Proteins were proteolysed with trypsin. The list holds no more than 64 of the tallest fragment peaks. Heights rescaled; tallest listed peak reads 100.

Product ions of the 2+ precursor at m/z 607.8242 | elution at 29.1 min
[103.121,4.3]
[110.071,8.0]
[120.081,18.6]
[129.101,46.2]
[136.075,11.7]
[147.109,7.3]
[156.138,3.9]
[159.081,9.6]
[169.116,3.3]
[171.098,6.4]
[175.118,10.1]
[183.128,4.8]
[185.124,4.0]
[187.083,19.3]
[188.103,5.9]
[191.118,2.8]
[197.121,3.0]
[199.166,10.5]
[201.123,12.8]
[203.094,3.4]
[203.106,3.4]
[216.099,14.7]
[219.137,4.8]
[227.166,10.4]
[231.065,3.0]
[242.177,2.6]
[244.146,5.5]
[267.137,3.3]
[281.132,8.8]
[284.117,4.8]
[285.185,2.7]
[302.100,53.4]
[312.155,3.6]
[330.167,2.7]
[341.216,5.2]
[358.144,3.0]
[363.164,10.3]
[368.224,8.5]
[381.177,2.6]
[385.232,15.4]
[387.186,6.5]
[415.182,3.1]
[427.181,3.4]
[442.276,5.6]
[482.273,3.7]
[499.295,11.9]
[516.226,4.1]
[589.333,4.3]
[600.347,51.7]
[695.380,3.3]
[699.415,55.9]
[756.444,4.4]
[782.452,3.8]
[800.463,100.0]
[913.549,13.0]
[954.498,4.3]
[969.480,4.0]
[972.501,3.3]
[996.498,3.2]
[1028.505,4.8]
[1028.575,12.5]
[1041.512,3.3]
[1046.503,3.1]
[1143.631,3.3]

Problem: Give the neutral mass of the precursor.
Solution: The expression (m/z − 1.00728) × 2 evaluates to 1213.634 Da.

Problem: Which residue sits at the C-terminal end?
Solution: R = arginine.

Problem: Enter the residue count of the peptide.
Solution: Number of residues: 11.

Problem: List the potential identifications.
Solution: ADDLTVTNPLR - almost certain

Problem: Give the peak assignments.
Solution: 175.118 (y1) | 499.295 (y4) | 600.347 (y5) | 699.415 (y6) | 800.463 (y7) | 913.549 (y8) | 1028.575 (y9) | 302.100 (b3) | 415.182 (b4) | 516.226 (b5) | 482.273 (y4-NH3) | 782.452 (y7-H2O) | 387.186 (a4) | 188.103 (internal TN-CO) | 201.123 (internal TV) | 216.099 (internal TN) | 312.155 (internal DLT-H2O) | 330.167 (internal DLT)

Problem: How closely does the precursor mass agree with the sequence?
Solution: We calculate m/z 607.8224, so the error is +2.9 ppm.

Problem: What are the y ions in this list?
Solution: y1, y4, y5, y6, y7, y8 and y9.

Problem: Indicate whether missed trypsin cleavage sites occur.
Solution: Count: 0.

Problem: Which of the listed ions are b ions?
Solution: b3, b4 and b5.